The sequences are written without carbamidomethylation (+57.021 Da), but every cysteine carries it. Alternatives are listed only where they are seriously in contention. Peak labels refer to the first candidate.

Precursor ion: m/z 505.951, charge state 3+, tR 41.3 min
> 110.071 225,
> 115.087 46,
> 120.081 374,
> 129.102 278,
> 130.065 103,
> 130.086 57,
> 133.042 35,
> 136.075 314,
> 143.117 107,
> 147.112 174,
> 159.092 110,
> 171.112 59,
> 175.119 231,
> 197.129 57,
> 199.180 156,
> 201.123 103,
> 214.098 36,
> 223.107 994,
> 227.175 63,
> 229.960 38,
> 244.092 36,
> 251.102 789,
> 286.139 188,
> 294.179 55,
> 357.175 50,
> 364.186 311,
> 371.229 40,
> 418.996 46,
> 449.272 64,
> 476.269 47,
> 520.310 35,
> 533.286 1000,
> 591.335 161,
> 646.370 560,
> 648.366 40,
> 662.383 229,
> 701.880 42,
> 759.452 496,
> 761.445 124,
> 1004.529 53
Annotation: 147.112 y1 +K; 449.272 y4 +SSK; 520.310 y5 +A; 662.383 y7 +AA; 761.445 y8 +V; 1004.529 y10 +DQ; 701.880 y14++; 171.112 b2 +LG; 286.139 b3 +D; 129.102 y1-H2O; 130.086 y1-NH3; 143.117 a2
Ranked matches:
1. LGDILDQVAAASSKK, very high, 99%
Chemical formula: C65H114N18O23 | Theoretical neutral mass: 1514.8304 Da | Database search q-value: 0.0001 | Protein match: Eukaryotic translation initiation factor 3 subunit E (TGGT1_273520, A0A125YQR1) | Protein positions: 259-273 | Measured neutral mass: 1514.831 Da

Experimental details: The biological material was derived from Toxoplasma gondii GT1. The peptides result from digestion with trypsin. Mass spectrometer used: Q Exactive Plus.